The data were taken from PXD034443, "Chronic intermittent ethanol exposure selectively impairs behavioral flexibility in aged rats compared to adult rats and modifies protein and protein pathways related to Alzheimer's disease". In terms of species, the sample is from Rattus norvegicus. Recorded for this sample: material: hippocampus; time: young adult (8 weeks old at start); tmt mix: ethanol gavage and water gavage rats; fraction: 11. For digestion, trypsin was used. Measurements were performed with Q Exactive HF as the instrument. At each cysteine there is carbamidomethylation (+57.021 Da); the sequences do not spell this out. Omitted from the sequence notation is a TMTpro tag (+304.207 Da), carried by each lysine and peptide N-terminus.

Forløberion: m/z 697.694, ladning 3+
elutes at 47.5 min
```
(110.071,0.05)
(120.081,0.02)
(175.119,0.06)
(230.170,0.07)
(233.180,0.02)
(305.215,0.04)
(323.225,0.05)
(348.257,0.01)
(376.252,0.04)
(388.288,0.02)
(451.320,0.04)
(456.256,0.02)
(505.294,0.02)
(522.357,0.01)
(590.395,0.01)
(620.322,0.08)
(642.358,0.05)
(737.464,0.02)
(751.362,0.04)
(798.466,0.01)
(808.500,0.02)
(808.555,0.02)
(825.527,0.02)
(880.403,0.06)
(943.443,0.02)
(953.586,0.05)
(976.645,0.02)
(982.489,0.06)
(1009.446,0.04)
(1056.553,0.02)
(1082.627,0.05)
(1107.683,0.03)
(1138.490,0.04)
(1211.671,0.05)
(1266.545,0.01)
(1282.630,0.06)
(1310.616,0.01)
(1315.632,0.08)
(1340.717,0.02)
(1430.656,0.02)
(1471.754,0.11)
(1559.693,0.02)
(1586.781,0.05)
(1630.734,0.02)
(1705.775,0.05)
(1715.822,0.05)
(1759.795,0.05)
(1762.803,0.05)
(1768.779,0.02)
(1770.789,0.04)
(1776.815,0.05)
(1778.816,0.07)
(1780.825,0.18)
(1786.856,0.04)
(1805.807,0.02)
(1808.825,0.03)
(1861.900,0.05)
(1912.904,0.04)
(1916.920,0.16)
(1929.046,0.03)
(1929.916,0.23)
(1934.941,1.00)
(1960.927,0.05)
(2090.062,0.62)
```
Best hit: AEDMEEEQAFKR
Assignment confidence: 99%
Runners-up: none found
Monoisotopic mass: 2090.0599 Da | Matched intensity: 20% | Order not shown by the fragments: A9-K11
Ion assignments: 1471.754 -> y9, 620.322 -> b3, 175.119 -> y1, 880.403 -> b5, 953.586 -> y5, 1586.781 -> y10, 1082.627 -> y6, 1211.671 -> y7, 1715.822 -> y11, 1009.446 -> b6, 1138.490 -> b7, 305.215 -> cleaved tag, 751.362 -> b4, 376.252 -> b1, 1340.717 -> y8, 120.081 -> Imm-F, 825.527 -> y4, 808.500 -> y4-NH3, 737.464 -> y3-NH3, 505.294 -> b2, 590.395 -> y2-NH3, 348.257 -> a1, 1266.545 -> b8